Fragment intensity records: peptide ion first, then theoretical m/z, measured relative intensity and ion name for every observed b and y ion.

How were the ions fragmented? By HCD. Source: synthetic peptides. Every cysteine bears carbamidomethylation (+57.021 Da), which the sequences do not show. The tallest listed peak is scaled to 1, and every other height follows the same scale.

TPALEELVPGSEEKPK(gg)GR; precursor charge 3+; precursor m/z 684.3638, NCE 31
<pre>
175.119, 0.03 <y(1)>
199.108, 0.12 <b(2)>
270.145, 0.22 <b(3)>
350.217, 0.04 <y(5)(2+)>
383.229, 0.09 <b(4)>
414.738, 0.02 <y(6)(2+)>
512.271, 0.06 <b(5)>
522.775, 0.02 <y(8)(2+)>
551.286, 0.04 <y(9)(2+)>
571.331, 0.26 <y(4)>
599.812, 1.00 <y(10)(2+)>
641.314, 0.07 <b(6)>
649.347, 0.16 <y(11)(2+)>
699.426, 0.11 <y(5)>
705.889, 0.09 <y(12)(2+)>
754.398, 0.07 <b(7)>
770.410, 0.15 <y(13)(2+)>
828.469, 0.06 <y(6)>
834.931, 0.22 <y(14)(2+)>
853.467, 0.06 <b(8)>
891.473, 0.12 <y(15)(2+)>
926.992, 0.13 <y(16)(2+)>
957.511, 0.03 <y(7)>
1044.543, 0.03 <y(8)>
1101.565, 0.05 <y(9)>
1198.617, 0.40 <y(10)>
</pre>

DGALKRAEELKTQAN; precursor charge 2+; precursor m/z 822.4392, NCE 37
<pre>
133.061, 0.54 <y(1)>
173.056, 0.35 <b(2)>
204.098, 0.18 <y(2)>
244.093, 0.69 <b(3)>
332.156, 0.14 <y(3)>
357.177, 0.09 <b(4)>
433.204, 0.12 <y(4)>
485.751, 0.15 <b(9)(2+)>
542.293, 0.18 <b(10)(2+)>
561.299, 0.15 <y(5)>
606.341, 0.40 <b(11)(2+)>
641.373, 0.21 <b(6)>
656.865, 0.42 <b(12)(2+)>
674.383, 0.08 <y(6)>
720.894, 0.31 <b(13)(2+)>
756.412, 0.27 <b(14)(2+)>
764.926, 0.09 <y(14)(2+)>
841.453, 0.29 <b(8)>
970.495, 1.00 <b(9)>
1083.579, 0.56 <b(10)>
1211.674, 0.69 <b(11)>
</pre>

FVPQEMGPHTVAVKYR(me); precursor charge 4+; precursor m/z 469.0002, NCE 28
<pre>
189.135, 0.10 <y(1)>
240.650, 0.02 <y(3)(2+)>
247.144, 0.24 <b(2)>
290.184, 0.01 <y(4)(2+)>
325.703, 0.02 <y(5)(2+)>
352.198, 0.20 <y(2)>
362.214, 0.01 <y(9)(3+)>
375.237, 0.02 <y(6)(2+)>
381.221, 0.02 <y(10)(3+)>
424.901, 0.07 <y(11)(3+)>
425.761, 0.08 <y(7)(2+)>
467.915, 0.01 <y(12)(3+)>
480.293, 0.15 <y(3)>
494.290, 0.08 <y(8)(2+)>
510.601, 0.01 <y(13)(3+)>
542.817, 0.06 <y(9)(2+)>
542.952, 1.00 <y(14)(3+)>
571.327, 0.21 <y(10)(2+)>
579.361, 0.15 <y(4)>
636.848, 0.22 <y(11)(2+)>
650.398, 0.33 <y(5)>
701.369, 0.47 <y(12)(2+)>
749.467, 0.20 <y(6)>
765.398, 0.21 <y(13)(2+)>
850.515, 0.22 <y(7)>
</pre>

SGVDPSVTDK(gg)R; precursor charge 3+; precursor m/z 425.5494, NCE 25
<pre>
145.061, 0.17 <b(2)>
175.119, 0.04 <y(1)>
209.132, 0.02 <y(2)(2+)>
244.129, 0.11 <b(3)>
317.169, 0.17 <y(4)(2+)>
359.156, 0.26 <b(4)>
366.704, 0.04 <y(5)(2+)>
410.220, 0.02 <y(6)(2+)>
417.257, 0.37 <y(2)>
456.209, 0.05 <b(5)>
458.746, 1.00 <y(7)(2+)>
516.259, 0.27 <y(8)(2+)>
532.284, 0.29 <y(3)>
543.241, 0.29 <b(6)>
565.794, 0.04 <y(9)(2+)>
594.304, 0.04 <y(10)(2+)>
633.331, 1.00 <y(4)>
642.309, 0.09 <b(7)>
732.400, 0.20 <y(5)>
819.432, 0.14 <y(6)>
916.485, 0.07 <y(7)>
1031.512, 0.01 <y(8)>
</pre>

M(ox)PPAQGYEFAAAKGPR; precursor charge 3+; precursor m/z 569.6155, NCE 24
<pre>
245.095, 0.10 <b(2)>
264.666, 0.01 <y(5)(2+)>
300.185, 0.02 <y(6)(2+)>
329.193, 0.07 <y(3)>
335.703, 0.02 <y(7)(2+)>
342.148, 0.02 <b(3)>
409.238, 0.06 <y(8)(2+)>
413.185, 0.01 <b(4)>
457.288, 0.05 <y(4)>
473.759, 0.02 <y(9)(2+)>
528.325, 0.05 <y(5)>
555.291, 0.02 <y(10)(2+)>
583.801, 0.12 <y(11)(2+)>
598.265, 0.02 <b(6)>
599.362, 0.07 <y(6)>
647.831, 0.13 <y(12)(2+)>
670.399, 0.04 <y(7)>
683.349, 0.12 <y(13)(2+)>
731.875, 1.00 <y(14)(2+)>
761.329, 0.02 <b(7)>
780.402, 0.20 <y(15)(2+)>
817.468, 0.03 <y(8)>
890.371, 0.05 <b(8)>
946.510, 0.01 <y(9)>
1037.440, 0.01 <b(9)>
</pre>

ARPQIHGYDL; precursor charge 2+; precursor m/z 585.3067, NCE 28
<pre>
132.102, 0.01 <y(1)>
228.146, 0.08 <b(2)>
247.129, 0.13 <y(2)>
352.204, 0.21 <b(6)(2+)>
380.714, 0.46 <b(7)(2+)>
410.192, 0.02 <y(3)>
453.257, 0.06 <b(4)>
462.246, 0.29 <b(8)(2+)>
467.214, 0.03 <y(4)>
471.738, 0.02 <y(8)(2+)>
519.759, 1.00 <b(9)(2+)>
566.341, 0.23 <b(5)>
604.273, 0.15 <y(5)>
703.400, 0.29 <b(6)>
717.357, 0.02 <y(6)>
760.421, 0.09 <b(7)>
923.485, 0.02 <b(8)>
942.468, 0.10 <y(8)>
1038.512, 0.02 <b(9)>
</pre>

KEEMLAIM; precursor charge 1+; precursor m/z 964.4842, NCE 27
<pre>
258.145, 0.07 <b(2)>
263.142, 0.02 <y(2)>
387.187, 0.09 <b(3)>
518.228, 0.15 <b(4)>
631.312, 0.46 <b(5)>
702.349, 0.89 <b(6)>
815.433, 1.00 <b(7)>
</pre>

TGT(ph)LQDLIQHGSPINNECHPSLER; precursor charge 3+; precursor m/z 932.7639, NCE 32
<pre>
159.076, 0.07 <b(2)>
175.119, 0.28 <y(1)>
304.162, 0.04 <y(2)>
340.090, 0.17 <b(3)>
369.698, 0.07 <y(6)(2+)>
449.714, 0.05 <y(7)(2+)>
504.278, 0.09 <y(4)>
571.256, 0.05 <y(9)(2+)>
601.330, 1.00 <y(5)>
628.278, 0.09 <y(10)(2+)>
733.346, 0.30 <y(12)(2+)>
738.389, 0.27 <y(6)>
776.862, 0.08 <y(13)(2+)>
805.373, 0.23 <y(14)(2+)>
873.902, 0.30 <y(15)(2+)>
898.420, 0.34 <y(7)>
937.932, 0.18 <y(16)(2+)>
994.474, 0.20 <y(17)(2+)>
1027.463, 0.06 <y(8)>
1051.016, 0.18 <y(18)(2+)>
1108.529, 0.20 <y(19)(2+)>
1141.505, 0.17 <y(9)>
1172.559, 0.12 <y(20)(2+)>
1229.101, 0.09 <y(21)(2+)>
1255.548, 0.23 <y(10)>
1465.685, 0.20 <y(12)>
1609.739, 0.07 <y(14)>
</pre>

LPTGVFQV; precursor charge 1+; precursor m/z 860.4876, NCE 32
<pre>
211.144, 0.21 <b(2)>
246.145, 0.23 <y(2)>
312.192, 0.12 <b(3)>
369.213, 0.57 <b(4)>
393.213, 0.23 <y(3)>
468.282, 1.00 <b(5)>
549.303, 0.03 <y(5)>
615.350, 0.49 <b(6)>
650.351, 0.03 <y(6)>
743.409, 0.37 <b(7)>
747.404, 0.48 <y(7)>
</pre>

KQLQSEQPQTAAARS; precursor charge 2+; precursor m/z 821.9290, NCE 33
<pre>
257.161, 0.15 <b(2)>
262.151, 0.04 <y(2)>
333.188, 0.08 <y(3)>
370.245, 0.16 <b(3)>
404.225, 0.12 <y(4)>
475.262, 0.09 <y(5)>
498.303, 0.06 <b(4)>
576.310, 0.11 <y(6)>
585.336, 0.04 <b(5)>
704.369, 0.05 <y(7)>
714.378, 0.15 <b(6)>
757.882, 0.03 <y(14)(2+)>
769.408, 0.09 <b(14)(2+)>
801.421, 1.00 <y(8)>
842.437, 0.20 <b(7)>
929.480, 0.33 <y(9)>
939.489, 0.02 <b(8)>
1058.522, 0.29 <y(10)>
1145.555, 0.60 <y(11)>
1168.596, 0.03 <b(10)>
1273.613, 0.45 <y(12)>
1310.670, 0.03 <b(12)>
1386.697, 0.59 <y(13)>
1514.756, 0.10 <y(14)>
</pre>

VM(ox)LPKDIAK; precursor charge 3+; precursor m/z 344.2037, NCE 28
<pre>
147.113, 0.33 <y(1)>
166.121, 0.02 <y(3)(2+)>
218.150, 0.34 <y(2)>
247.111, 0.24 <b(2)>
287.682, 0.02 <y(5)(2+)>
331.234, 0.18 <y(3)>
336.208, 0.54 <y(6)(2+)>
350.689, 0.03 <b(6)(2+)>
360.195, 0.12 <b(3)>
392.750, 0.16 <y(7)(2+)>
446.261, 0.30 <y(4)>
457.248, 0.02 <b(4)>
466.268, 0.29 <y(8)(2+)>
574.356, 0.16 <y(5)>
671.409, 1.00 <y(6)>
700.370, 0.04 <b(6)>
784.493, 0.03 <y(7)>
</pre>

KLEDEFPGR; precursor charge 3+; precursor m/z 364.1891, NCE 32
<pre>
165.100, 0.20 <y(3)(2+)>
175.119, 0.37 <y(1)>
232.140, 0.22 <y(2)>
242.186, 0.04 <b(2)>
329.193, 1.00 <y(3)>
371.229, 0.12 <b(3)>
476.262, 0.04 <y(4)>
486.256, 0.11 <b(4)>
615.298, 0.11 <b(5)>
</pre>

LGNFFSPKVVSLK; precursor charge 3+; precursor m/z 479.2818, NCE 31
<pre>
147.113, 0.45 <y(1)>
171.113, 0.30 <b(2)>
260.197, 0.14 <y(2)>
285.156, 0.28 <b(3)>
347.229, 0.10 <y(3)>
385.760, 0.61 <y(7)(2+)>
429.276, 0.26 <y(8)(2+)>
432.224, 0.13 <b(4)>
502.811, 0.06 <y(9)(2+)>
576.345, 0.14 <y(10)(2+)>
579.293, 0.11 <b(5)>
633.366, 0.23 <y(11)(2+)>
661.877, 0.36 <y(12)(2+)>
666.325, 0.13 <b(6)>
673.461, 0.29 <y(6)>
770.513, 1.00 <y(7)>
857.545, 0.71 <y(8)>
1004.614, 0.39 <y(9)>
</pre>

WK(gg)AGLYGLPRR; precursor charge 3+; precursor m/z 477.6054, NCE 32
<pre>
175.119, 0.10 <y(1)>
214.640, 0.01 <y(3)(2+)>
299.693, 0.02 <y(5)(2+)>
381.224, 0.04 <y(6)(2+)>
428.273, 0.04 <y(3)>
429.224, 0.01 <b(2)>
437.767, 0.02 <y(7)(2+)>
466.277, 0.18 <y(8)(2+)>
501.796, 1.00 <y(9)(2+)>
598.378, 0.03 <y(5)>
622.865, 0.33 <y(10)(2+)>
761.442, 0.02 <y(6)>
</pre>